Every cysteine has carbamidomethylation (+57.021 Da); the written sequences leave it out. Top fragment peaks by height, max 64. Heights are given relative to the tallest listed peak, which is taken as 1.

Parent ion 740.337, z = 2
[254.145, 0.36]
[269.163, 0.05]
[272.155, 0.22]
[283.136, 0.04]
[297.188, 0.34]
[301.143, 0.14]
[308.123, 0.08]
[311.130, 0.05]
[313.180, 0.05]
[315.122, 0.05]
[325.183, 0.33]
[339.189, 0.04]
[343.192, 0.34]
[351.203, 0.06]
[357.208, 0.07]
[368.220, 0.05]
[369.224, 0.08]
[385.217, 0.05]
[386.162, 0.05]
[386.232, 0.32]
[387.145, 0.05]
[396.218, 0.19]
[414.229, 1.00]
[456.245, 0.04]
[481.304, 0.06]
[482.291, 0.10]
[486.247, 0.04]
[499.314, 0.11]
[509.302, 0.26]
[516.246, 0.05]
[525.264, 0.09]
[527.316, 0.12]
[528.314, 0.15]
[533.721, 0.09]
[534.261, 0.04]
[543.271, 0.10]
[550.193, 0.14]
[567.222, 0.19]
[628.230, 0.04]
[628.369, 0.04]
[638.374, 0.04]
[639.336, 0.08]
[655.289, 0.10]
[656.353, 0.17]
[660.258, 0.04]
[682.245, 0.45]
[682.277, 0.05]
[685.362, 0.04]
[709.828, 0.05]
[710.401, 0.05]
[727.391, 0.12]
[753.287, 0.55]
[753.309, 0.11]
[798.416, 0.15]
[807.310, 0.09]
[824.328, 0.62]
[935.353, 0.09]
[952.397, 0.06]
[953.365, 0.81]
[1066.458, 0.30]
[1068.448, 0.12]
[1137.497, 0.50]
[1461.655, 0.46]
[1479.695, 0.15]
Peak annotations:
567.222,y4+
682.245,y5+ +D
753.287,y6+ +A
824.328,y7+ +A
953.365,y8+ +E
1066.458,y9+ +I
533.721,y9++
1137.497,y10+ +A
655.289,y12++ +TA
272.155,b3+ +GLT
343.192,b4+ +A
414.229,b5+ +A
527.316,b6+ +I
656.353,b7+ +E
727.391,b8+ +A
798.416,b9+ +A
550.193,y4-NH3+
807.310,y7-NH3+
935.353,y8-H2O+
254.145,b3-H2O+
325.183,b4-H2O+
396.218,b5-H2O+
509.302,b6-H2O+
357.208,int LTAA
387.145,int EAAD
Leading candidate: GLTAAIEAADQ[+0.9840]MCK, probability 0.85
Bond coverage: 9 of 13
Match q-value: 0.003
Neutral mass: 1478.659 Da
Stretches of unproven order: G1-L2, Q11-K14

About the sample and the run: The peptides result from digestion with trypsin.